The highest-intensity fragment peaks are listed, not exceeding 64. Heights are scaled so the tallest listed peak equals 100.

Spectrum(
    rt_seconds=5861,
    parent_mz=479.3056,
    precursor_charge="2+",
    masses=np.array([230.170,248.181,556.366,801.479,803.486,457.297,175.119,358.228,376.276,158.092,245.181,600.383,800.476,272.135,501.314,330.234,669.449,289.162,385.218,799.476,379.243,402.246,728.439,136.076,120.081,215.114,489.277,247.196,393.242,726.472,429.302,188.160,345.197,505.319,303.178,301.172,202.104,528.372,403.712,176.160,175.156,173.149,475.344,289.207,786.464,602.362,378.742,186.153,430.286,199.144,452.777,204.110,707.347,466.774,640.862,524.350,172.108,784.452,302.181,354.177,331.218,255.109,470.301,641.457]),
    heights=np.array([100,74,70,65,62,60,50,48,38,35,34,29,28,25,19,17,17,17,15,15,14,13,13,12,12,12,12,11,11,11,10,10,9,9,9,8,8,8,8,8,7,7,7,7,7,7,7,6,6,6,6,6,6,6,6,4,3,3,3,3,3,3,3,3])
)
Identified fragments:
| m/z | ion |
|---|---|
| 175.119 | y1 +R |
| 289.162 | y3 +GG |
| 402.246 | y4 +I |
| 501.314 | y5 +V |
| 600.383 | y6 +V |
| 358.228 | b1 +[+229.1629]-Q |
| 457.297 | b2 +V |
| 556.366 | b3 +V |
| 669.449 | b4 +I |
| 726.472 | b5 +G |
| 158.092 | y1-NH3 |
| 215.114 | y2-NH3 |
| 272.135 | y3-NH3 |
| 385.218 | y4-NH3 |
| 330.234 | a1 |
| 429.302 | a2 |
| 528.372 | a3 |
| 641.457 | a4 |
| 470.301 | prec-H2O^2 |
| 230.170 | intact tag |
Candidate peptides:
#1 [+229.1629]-QVVIGGR 0.99
Modified residues: a TMT 6/10/11-plex tag on the N-terminus
Calculated mass: 956.5970 Da
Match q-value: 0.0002
Stretches of unproven order: none

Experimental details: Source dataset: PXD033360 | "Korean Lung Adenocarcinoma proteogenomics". Sample species: Homo sapiens. The sample: material: lung tissue; clinical group: never-smoker lung adenocarcinoma without EGFR or ALK alteration; extract: tryptic peptides, high-pH reversed-phase fraction, global proteome; fraction: 24. The digestion used trypsin. Setup: Q Exactive, HCD.